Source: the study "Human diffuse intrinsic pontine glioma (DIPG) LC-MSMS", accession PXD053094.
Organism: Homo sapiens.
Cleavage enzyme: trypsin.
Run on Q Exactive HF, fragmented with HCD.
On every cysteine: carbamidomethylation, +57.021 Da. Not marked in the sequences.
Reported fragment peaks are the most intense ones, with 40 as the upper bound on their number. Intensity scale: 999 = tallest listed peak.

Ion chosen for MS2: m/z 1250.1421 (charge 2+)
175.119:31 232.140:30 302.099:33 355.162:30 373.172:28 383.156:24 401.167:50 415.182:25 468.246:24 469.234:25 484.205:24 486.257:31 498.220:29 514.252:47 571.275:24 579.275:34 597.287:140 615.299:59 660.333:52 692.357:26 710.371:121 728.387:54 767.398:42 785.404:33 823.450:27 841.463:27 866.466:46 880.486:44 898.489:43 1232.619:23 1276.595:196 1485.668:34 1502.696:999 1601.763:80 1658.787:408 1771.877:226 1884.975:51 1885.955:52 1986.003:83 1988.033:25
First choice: EGDVITIIGVPEPGWFEGELEGR
Est. probability: 0.90
Matched intensity: 85%
Backbone bonds with an ion: 12 of 22
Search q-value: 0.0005
Residues whose order the peaks leave open: E1-D3, P11-E12, P13-E17, G18-E21
Ion assignments: 175.12: y1 | 232.14: y2 | 302.10: b3 | 373.17: a4 | 383.16: b4-H2O | 401.17: b4 | 486.26: a5 | 514.25: b5 | 597.29: b6-H2O | 615.30: b6 | 660.33: y6 | 710.37: b7-H2O | 728.39: b7 | 823.45: b8-H2O | 841.46: b8 | 880.49: b9-H2O | 898.49: b9 | 1276.60: y11 | 1485.67: y13-NH3 | 1502.70: y13 | 1601.76: y14 | 1658.79: y15 | 1771.88: y16 | 1986.00: y18